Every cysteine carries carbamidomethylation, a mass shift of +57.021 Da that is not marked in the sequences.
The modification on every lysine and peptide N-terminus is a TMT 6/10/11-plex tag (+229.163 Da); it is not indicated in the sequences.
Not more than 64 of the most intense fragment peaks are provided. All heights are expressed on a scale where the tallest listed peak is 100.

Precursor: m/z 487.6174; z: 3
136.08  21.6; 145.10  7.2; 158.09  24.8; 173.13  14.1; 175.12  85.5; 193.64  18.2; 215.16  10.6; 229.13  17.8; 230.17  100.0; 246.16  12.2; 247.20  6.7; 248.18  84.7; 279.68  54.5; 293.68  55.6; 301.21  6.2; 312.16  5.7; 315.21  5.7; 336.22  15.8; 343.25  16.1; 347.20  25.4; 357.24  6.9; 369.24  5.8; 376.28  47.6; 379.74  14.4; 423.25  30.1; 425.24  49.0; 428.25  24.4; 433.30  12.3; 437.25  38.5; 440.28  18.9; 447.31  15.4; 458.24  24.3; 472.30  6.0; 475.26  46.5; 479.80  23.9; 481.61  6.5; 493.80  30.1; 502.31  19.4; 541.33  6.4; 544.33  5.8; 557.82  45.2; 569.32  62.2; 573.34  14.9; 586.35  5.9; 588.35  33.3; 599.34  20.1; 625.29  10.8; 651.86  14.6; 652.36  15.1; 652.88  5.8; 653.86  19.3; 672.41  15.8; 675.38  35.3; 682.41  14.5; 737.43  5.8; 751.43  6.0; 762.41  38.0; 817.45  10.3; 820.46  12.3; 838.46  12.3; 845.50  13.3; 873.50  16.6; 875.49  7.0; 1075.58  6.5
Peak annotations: 158.09 -> y1-NH3; 175.12 -> y1; 193.64 -> b1²⁺; 229.13 -> y2-NH3; 230.17 -> cleaved tag; 246.16 -> y2; 293.68 -> b3²⁺; 347.20 -> y3; 428.25 -> b6-H2O²⁺; 437.25 -> b6²⁺; 440.28 -> b2-NH3; 458.24 -> y4-NH3; 475.26 -> y4; 481.61 -> prec-H2O³⁺; 493.80 -> b7²⁺; 557.82 -> b8²⁺; 569.32 -> b3-NH3; 586.35 -> b3; 588.35 -> y5; 599.34 -> b9-H2O²⁺; 675.38 -> y6; 682.41 -> b4-NH3; 762.41 -> y7; 845.50 -> a6; 873.50 -> b6; 875.49 -> y8; 1075.58 -> y10
Top hit: RAELSSLQTAR - confident, 99%
Formula: C58[13C]4H110N19[15N]O20
Calculated monoisotopic mass: 1459.8310 Da
Share of listed intensity explained: 57%
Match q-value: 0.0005
Species: Homo sapiens
Precursor neutral mass: 1459.830 Da
Cleavage: one end was not made by the enzyme
Residues whose order the peaks leave open: A2-E3

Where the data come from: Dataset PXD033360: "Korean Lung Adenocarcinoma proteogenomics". Origin (species): Homo sapiens. The sample: material: lung tissue; clinical group: never-smoker lung adenocarcinoma without EGFR or ALK alteration; extract: tryptic peptides, high-pH reversed-phase fraction, global proteome; fraction: 12. Peptides were generated by digestion with trypsin. MS instrument: Q Exactive | fragmentation: HCD.